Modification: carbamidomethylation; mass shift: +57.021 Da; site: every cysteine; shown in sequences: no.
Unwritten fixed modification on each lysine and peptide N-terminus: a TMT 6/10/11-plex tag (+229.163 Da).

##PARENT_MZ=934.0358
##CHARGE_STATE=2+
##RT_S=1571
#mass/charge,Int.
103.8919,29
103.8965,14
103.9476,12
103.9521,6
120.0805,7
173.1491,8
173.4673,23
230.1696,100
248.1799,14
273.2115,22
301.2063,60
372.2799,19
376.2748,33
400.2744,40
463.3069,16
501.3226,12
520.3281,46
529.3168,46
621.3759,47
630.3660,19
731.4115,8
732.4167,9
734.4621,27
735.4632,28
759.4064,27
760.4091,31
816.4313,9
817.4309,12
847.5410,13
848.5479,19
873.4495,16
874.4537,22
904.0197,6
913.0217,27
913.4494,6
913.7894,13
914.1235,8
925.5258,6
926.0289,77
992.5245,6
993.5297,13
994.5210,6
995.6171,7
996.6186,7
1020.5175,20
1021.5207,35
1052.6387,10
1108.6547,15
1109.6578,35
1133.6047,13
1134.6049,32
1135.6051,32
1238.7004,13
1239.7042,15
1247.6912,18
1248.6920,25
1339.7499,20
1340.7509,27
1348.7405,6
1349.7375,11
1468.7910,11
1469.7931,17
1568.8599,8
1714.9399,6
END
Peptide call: AVETEGGFLLTGSK
Match confidence: 90%
Modified residues: only the fixed ones | Chemical formula: C78[13C]8H141N17[15N]2O26 | Monoisotopic mass: 1866.0504 Da | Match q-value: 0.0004 | Protein's organism: Chaetomium thermophilum | Measured neutral mass: 1866.057 Da | Stretches of unproven order: none
Assignments: 120.0805 (Imm-F); 230.1696 (cleaved tag); 273.2115 (a1); 301.2063 (b1); 372.2799 (a2); 376.2748 (y1); 400.2744 (b2); 463.3069 (y2); 501.3226 (a3); 520.3281 (y3); 529.3168 (b3); 621.3759 (y4); 630.3660 (b4); 731.4115 (a5); 734.4621 (y5); 759.4064 (b5); 816.4313 (b6); 847.5410 (y6); 873.4495 (b7); 925.5258 (p-NH3++); 992.5245 (a8); 1020.5175 (b8); 1108.6547 (y9); 1133.6047 (b9)

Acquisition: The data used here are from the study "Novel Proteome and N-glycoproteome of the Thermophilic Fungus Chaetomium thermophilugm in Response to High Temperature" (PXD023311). The sample derives from Thermochaetoides thermophila. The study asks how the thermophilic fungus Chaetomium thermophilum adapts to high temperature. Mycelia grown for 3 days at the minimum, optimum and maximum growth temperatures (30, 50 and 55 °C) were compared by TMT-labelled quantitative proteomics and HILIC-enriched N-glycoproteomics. Recorded for this sample: strain: CGMCC 3.17990; material: mycelium; medium: CCM medium; time: 3 days growth; temperature: 30, 50 and 55 °C mixed in one TMT set; fraction: 2. The proteins were cleaved with trypsin. The measurements used Q Exactive Plus as the mass spectrometer and HCD for fragmentation.